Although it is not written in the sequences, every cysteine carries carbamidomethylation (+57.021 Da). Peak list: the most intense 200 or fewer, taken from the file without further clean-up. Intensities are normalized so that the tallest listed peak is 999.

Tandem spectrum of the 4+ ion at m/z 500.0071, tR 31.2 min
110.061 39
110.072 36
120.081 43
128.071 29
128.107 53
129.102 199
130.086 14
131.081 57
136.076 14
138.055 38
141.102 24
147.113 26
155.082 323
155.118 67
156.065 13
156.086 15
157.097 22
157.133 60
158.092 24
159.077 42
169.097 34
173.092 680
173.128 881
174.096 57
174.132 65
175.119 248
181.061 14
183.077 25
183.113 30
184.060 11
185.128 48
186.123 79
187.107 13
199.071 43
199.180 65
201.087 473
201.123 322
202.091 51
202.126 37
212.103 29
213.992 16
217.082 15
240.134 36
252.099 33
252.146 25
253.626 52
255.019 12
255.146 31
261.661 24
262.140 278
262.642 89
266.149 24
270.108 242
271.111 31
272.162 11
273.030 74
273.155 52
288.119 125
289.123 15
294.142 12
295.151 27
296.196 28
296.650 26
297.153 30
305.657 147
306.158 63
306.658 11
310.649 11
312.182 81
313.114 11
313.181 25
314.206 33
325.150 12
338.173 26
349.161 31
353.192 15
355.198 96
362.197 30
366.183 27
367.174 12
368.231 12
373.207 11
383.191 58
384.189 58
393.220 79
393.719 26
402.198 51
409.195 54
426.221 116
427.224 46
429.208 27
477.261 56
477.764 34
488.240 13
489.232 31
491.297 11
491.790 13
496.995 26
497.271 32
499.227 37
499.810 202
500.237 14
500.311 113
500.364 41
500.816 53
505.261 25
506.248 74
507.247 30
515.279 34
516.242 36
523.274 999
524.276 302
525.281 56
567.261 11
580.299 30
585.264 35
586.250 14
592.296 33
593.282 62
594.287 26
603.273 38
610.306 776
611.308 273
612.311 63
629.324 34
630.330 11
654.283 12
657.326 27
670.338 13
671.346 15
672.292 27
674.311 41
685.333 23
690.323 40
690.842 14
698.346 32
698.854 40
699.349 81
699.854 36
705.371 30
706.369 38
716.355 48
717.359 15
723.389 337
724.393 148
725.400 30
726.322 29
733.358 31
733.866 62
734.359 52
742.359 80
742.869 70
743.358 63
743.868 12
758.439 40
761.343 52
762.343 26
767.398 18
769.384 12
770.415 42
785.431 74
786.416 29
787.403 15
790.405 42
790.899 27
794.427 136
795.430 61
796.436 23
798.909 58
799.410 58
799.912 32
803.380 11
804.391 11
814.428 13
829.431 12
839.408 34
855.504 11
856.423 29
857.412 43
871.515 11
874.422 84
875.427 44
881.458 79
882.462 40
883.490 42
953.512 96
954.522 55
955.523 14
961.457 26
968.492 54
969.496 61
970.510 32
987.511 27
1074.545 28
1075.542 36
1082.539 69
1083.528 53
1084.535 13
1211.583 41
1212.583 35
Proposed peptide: AESILSGKENSSALSPNHR
Certainty: confident
Error: +1.0 ppm
Bonds covered: 17 of 18
Residues the ladder does not order: A1-E2
Assignments: y1+ 175.119 | y2+ 312.182 | y3+ 426.221 | y4+ 523.274 | y4++ 262.140 | y5+ 610.306 | y5++ 305.657 | y6+ 723.389 | y6++ 362.197 | y7+ 794.427 | y8+ 881.458 | y9+ 968.492 | y10+ 1082.539 | y11+ 1211.583 | y12++ 670.338 | y13++ 698.854 | y14++ 742.359 | y15++ 798.909 | b2+ 201.087 | b3+ 288.119 | y1-NH3+ 158.092 | y2-NH3+ 295.151 | y3-NH3+ 409.195 | y4-H2O+ 505.261 | y4-NH3+ 506.248 | y4-NH3++ 253.626 | y5-H2O+ 592.296 | y5-NH3+ 593.282 | y5-H2O++ 296.650 | y6-NH3+ 706.369 | y6-H2O++ 353.192 | y14-H2O++ 733.358 | b2-H2O+ 183.077 | b3-H2O+ 270.108 | b4-H2O+ 383.191 | a2+ 173.092 | internal SA-CO 131.081 | internal AL-CO 157.133 | internal SA 159.077 | internal SI-CO 173.128 | internal SI-H2O 183.113 | internal AL 185.128 | internal GK 186.123 | internal ES-H2O 199.071 | internal SI 201.123 | internal PN 212.103 | internal ES 217.082 | internal SGK-H2O 255.146 | internal SAL 272.162 | internal SGK 273.155 | internal SIL-H2O 296.196 | internal SIL 314.206 | internal PNH 349.161 | internal SGKE 402.198 | internal GKEN 429.208 | imm(H) 110.072 | a2+ iso1 174.096 | internal SI-CO iso1 174.132 | b2+ iso1 202.091 | internal SI iso1 202.126 | y4++ iso1 262.642 | b3-H2O+ iso1 271.111 | b3+ iso1 289.123 | y5++ iso1 306.158 | y5++ iso2 306.658 | y3+ iso1 427.224 | y4-NH3+ iso1 507.247 | y4+ iso1 524.276 | y4+ iso2 525.281 | y5-NH3+ iso1 594.287 | y5+ iso1 611.308 | y5+ iso2 612.311 | y6+ iso1 724.393 | y6+ iso2 725.400 | y7+ iso1 795.430 | y7+ iso2 796.436 | y15++ iso1 799.410 | y15++ iso2 799.912 | y8+ iso1 882.462 | y9+ iso1 969.496 | y11+ iso1 1212.583

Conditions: The sample was prepared from Homo sapiens. These are HCD spectra.